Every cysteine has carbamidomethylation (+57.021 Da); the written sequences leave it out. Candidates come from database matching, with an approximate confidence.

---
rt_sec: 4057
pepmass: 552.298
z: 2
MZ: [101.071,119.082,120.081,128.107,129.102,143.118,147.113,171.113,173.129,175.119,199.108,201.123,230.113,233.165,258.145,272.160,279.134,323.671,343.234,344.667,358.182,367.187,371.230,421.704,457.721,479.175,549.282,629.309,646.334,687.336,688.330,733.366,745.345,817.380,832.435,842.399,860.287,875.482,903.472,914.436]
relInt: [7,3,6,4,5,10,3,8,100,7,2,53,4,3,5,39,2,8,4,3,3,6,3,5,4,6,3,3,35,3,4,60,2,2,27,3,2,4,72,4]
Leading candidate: TVAVSPTICR
Certainty: 99%
Intensity explained: 85%
From protein: NADH dehydrogenase [ubiquinone] flavoprotein 1, mitochondrial (NDUFV1, P49821)
Protein's organism: Homo sapiens
Measured neutral mass: 1102.581 Da
Residues the ladder does not order: T1-V2, T7-C9
Marked peaks:
143.118 VA-CO internal
171.113 VA internal
173.129 a2
175.119 y1
199.108 PT internal
201.123 b2
258.145 AVS internal
272.160 b3
323.671 y5++
343.234 a4
358.182 y6-H2O++
367.187 y6++
371.230 b4
549.282 y4
629.309 y5-NH3
646.334 y5
733.366 y6
832.435 y7
903.472 y8

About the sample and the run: The sample under study is from Homo sapiens. The sample: method: Q Exactive, LC-MS/MS. Tandem mass spectra were obtained by HCD.